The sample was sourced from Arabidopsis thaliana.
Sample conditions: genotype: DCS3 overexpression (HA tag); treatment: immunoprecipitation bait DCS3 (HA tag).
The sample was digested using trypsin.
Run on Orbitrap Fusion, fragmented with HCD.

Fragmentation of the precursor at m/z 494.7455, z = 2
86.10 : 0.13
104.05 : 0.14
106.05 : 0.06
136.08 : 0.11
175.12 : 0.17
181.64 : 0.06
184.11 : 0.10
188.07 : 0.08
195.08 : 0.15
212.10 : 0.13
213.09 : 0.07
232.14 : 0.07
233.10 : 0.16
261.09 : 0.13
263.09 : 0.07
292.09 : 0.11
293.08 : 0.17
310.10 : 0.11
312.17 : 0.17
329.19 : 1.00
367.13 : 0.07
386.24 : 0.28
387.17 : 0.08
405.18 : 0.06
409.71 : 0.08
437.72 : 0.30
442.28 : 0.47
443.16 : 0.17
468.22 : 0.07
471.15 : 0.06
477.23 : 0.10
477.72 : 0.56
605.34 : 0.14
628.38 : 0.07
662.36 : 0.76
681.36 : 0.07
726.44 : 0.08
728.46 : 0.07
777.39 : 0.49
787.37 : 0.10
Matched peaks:
86.10,imm(L/I)
136.08,imm(Y)
175.12,y1
184.11,a2
195.08,b2-NH3
212.10,b2
213.09,internal PD
232.14,y2
310.10,b3-NH3
312.17,y3-NH3
329.19,y3
367.13,b4-NH3
437.72,y8^2
442.28,y4
605.34,y5
662.36,y6
777.39,y7
Suggested sequence: NPDGYLPGR, 0.99
Modified residues: none | Elemental formula: C43H65N13O14 | Backbone bonds with an ion: 8 of 8 | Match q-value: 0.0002 | Residues whose order the peaks leave open: none